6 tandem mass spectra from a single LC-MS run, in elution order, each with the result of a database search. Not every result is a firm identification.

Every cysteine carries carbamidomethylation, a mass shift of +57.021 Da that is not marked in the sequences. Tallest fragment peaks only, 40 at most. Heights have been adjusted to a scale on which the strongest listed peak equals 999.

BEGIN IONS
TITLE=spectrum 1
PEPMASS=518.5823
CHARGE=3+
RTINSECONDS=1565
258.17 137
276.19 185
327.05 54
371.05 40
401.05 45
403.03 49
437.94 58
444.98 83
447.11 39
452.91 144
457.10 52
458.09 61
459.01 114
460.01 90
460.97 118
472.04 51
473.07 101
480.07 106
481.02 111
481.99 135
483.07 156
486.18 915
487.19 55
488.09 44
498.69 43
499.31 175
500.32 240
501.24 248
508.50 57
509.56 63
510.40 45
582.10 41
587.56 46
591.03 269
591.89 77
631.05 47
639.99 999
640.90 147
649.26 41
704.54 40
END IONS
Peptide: AWNSVRMASSGMTR (confidence 0.85)
Stretches of unproven order: A1-W2, N3-V5, R6-M12, T13-R14
Peak labels:
276.19 y2+
498.69 y9++
258.17 b2+
639.99 b12++
459.01 b8++ or b4+

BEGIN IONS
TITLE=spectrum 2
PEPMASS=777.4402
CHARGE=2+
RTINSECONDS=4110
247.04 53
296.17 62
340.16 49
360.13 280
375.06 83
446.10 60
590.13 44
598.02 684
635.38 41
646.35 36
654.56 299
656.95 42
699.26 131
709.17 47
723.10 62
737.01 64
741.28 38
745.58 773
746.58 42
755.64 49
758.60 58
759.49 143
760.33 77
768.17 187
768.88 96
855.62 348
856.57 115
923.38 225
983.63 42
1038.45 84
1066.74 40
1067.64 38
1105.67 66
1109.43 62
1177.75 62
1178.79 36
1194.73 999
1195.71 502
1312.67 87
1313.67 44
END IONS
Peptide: M(+15.99)VIPNQPPLTATKK (confidence 0.90)
Stretches of unproven order: M1-V2, P4-N5, P8-K14
Peak labels:
758.60 y7+
855.62 y8+
983.63 y9+
1194.73 y11+
598.02 y11++
654.56 y12++
247.04 b2+
360.13 b3+
699.26 b6+
1177.75 y11-NH3+
856.57 y8+ 13C
1195.71 y11+ 13C

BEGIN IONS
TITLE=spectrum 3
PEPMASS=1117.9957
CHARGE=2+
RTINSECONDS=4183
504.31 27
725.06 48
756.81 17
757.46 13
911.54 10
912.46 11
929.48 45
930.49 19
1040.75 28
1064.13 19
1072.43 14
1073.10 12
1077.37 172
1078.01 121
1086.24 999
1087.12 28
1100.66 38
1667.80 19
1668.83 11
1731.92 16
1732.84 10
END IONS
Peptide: CSVCSEPIM(+15.99)PEPGRDETVR (confidence 0.60)
Peak labels:
504.31 y4+
929.48 y8+
1040.75 y9-H2O+
930.49 y8+ 13C

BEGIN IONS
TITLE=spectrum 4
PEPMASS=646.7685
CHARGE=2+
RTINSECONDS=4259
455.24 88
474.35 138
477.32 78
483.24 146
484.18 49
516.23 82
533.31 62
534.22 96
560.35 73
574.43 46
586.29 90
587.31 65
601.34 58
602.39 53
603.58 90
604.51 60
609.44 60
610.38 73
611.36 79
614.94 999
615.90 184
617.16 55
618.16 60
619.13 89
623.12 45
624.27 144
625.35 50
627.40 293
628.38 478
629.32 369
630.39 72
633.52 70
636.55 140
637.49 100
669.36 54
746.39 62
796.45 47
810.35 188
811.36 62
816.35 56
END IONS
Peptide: (-17.03)-QYAHWM(+15.99)AACR (confidence 0.90)
Stretches of unproven order: Q1-A3, A7-R10
Peak labels:
477.32 y4+
624.27 y5+
810.35 y6+
474.35 y7++
483.24 b4+
669.36 b5+
816.35 b6+
455.24 a4+
484.18 b4+ 13C
625.35 y5+ 13C
811.36 y6+ 13C

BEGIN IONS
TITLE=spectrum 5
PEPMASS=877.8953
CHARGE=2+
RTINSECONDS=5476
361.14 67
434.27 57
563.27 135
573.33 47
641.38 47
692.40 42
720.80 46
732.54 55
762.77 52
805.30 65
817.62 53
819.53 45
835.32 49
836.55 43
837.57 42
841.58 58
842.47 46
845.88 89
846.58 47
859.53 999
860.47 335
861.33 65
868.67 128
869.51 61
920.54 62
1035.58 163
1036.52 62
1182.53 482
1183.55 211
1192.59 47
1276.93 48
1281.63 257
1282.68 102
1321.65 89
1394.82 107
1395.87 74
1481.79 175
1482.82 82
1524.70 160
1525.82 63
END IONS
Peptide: CLSLVM(+15.99)DDEIESEAK (confidence 0.99)
Stretches of unproven order: C1-L2, E9-I10, S12-K15
Peak labels:
434.27 y4+
563.27 y5+
805.30 y7+
920.54 y8+
1035.58 y9+
1182.53 y10+
1281.63 y11+
641.38 y11++
1394.82 y12+
1481.79 y13+
361.14 b3+
573.33 b5+
835.32 b7+
1192.59 b10+
1321.65 b11+
732.54 y13-H2O++
817.62 b7-H2O+
692.40 a6+
868.67 precursor-H2O++
1036.52 y9+ 13C
1183.55 y10+ 13C
1282.68 y11+ 13C
1395.87 y12+ 13C
1482.82 y13+ 13C

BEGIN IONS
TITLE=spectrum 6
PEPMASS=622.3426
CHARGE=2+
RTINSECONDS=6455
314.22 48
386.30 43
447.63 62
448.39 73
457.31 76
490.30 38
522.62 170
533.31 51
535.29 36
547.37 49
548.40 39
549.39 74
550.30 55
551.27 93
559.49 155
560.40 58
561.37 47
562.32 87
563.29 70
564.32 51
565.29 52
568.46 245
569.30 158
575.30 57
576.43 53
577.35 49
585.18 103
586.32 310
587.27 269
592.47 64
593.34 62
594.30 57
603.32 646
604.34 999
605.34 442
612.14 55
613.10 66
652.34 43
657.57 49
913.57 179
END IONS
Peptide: SSRHLAAFINK (confidence 0.60)
Peak labels:
592.47 y5+
913.57 y8+
457.31 y8++
535.29 y9++
652.34 b6+
575.30 y5-NH3+
314.22 b3-NH3+

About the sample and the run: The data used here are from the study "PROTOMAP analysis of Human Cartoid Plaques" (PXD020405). Sample from Homo sapiens. The study compares the proteome of ruptured (ulcerated) regions of human carotid atherosclerotic plaques with stable plaque tissue from the same specimens, using the PROTOMAP approach. Experimental condition: material: carotid atherosclerotic plaque tissue; clinical group: carotid atherosclerosis; method: SDS-PAGE in-gel tryptic digest, label-free LC-MS/MS; fraction: gel band 7. The peptides result from digestion with trypsin. Tandem mass spectra were obtained by CID. Fragment masses are of low resolution, good to about 0.5 m/z.